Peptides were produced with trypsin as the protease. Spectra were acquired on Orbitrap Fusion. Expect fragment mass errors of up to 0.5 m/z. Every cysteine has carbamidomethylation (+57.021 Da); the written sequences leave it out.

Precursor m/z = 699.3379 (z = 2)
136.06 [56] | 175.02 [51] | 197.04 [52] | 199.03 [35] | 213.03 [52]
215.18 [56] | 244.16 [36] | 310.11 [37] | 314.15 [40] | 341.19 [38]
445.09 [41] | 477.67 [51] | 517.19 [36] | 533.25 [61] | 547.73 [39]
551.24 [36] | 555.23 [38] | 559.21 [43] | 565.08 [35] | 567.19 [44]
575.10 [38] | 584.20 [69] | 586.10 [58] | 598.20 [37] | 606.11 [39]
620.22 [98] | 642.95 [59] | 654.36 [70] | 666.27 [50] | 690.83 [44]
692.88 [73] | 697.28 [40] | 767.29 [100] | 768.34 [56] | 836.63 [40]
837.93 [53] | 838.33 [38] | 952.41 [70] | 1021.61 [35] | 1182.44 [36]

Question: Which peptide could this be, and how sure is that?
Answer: QSETNAFSSLASR
Reliability: high, 99%

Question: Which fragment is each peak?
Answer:
y7	767.29
y6	620.22
y9	952.41
y5	533.25
y7 iso1	768.34
y1	175.02
y8	838.33
y11	1182.44
b2-NH3	199.03